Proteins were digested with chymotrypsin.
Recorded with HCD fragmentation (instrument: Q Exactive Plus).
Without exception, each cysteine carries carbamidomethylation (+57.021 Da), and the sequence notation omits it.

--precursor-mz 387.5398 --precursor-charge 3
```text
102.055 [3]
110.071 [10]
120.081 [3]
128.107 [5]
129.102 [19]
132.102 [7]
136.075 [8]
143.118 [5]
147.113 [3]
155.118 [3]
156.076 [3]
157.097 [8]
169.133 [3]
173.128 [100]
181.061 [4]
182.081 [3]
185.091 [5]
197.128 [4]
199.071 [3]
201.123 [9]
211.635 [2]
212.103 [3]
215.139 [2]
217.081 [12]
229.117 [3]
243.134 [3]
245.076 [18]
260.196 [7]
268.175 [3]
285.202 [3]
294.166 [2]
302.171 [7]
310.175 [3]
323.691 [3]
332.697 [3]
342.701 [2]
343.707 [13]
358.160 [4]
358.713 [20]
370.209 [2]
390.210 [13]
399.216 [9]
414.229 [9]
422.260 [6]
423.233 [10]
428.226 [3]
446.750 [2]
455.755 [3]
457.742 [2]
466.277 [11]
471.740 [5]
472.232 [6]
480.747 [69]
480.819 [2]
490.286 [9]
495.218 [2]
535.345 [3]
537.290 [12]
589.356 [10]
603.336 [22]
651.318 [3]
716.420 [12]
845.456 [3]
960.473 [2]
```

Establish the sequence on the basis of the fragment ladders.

From precursor m/z 387.5398 and charge 3+, the neutral mass comes to 1159.598 Da.

In the y series, reading runs from the C-terminus and begins at water plus a proton (19.018):
y1 182.081: +163.063 = Y
y2 310.175: +128.094 = K
y3 466.277: +156.102 = R
y4 603.336: +137.059 = H
y5 716.420: +113.084 = L/I
y6 845.456: +129.036 = E
Between the last y ion and the whole peptide (MH+): 315.15 = a stretch that the mass alone does not identify

From these steps alone: [gap 315.15]ELHRKY. L stands for leucine or isoleucine, which have the same mass.

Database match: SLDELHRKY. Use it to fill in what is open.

315.15 Da is SLD, whose residues add up to 315.143.
The peptide's calculated mass is 1159.599 Da.

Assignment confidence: 99%
Interpreted peaks: 102.055 = E immonium; 110.071 = H immonium; 136.075 = Y immonium; 173.128 = a2; 182.081 = y1; 201.123 = b2; 215.139 = EL-CO internal; 217.081 = DE-CO internal; 229.117 = LD internal; 243.134 = EL internal; 245.076 = DE internal; 285.202 = RK internal; 294.166 = HR internal; 302.171 = y4++; 310.175 = y2; 358.160 = LDE internal; 358.713 = y5++; 414.229 = y6-H2O++; 422.260 = HRK internal; 423.233 = y6++; 466.277 = y3; 471.740 = y7-H2O++; 472.232 = y7-NH3++; 480.747 = y7++; 495.218 = DELH internal; 535.345 = LHRK internal; 537.290 = y8++; 603.336 = y4; 716.420 = y5; 845.456 = y6